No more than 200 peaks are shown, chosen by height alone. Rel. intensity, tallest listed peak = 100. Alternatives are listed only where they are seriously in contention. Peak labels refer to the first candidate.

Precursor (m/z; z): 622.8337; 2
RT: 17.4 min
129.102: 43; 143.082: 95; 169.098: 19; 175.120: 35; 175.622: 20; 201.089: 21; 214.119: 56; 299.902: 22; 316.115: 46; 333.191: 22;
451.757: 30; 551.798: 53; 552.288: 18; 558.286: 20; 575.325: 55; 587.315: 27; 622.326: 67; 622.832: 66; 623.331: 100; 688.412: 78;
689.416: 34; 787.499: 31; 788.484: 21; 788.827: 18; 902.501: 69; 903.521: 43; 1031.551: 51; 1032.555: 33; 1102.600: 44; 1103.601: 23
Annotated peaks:
m/z 175.120: y1 +R
m/z 333.191: y3 +AS
m/z 575.325: y5 +NK
m/z 688.412: y6 +I
m/z 902.501: y8 +DV
m/z 451.757: y8++
m/z 1031.551: y9 +E
m/z 1102.600: y10 +A
m/z 551.798: y10++
m/z 587.315: y11++ +A
m/z 143.082: b2 +AA
m/z 214.119: b3 +A
m/z 622.832: p++
m/z 201.089: internal AE
m/z 316.115: internal AED
m/z 623.331: p++ iso1
m/z 689.416: y6 iso1
m/z 1032.555: y9 iso1
m/z 1103.601: y10 iso1
Likeliest peptide: AAAEDVINKASR, 99%
Intensity explained: 74%
Cleavages seen: 8 of 11
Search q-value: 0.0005
Order not fixed by the main ion series: D5-V6, N8-K9, A10-S11

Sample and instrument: enzyme=trypsin. Measured on Q Exactive HF.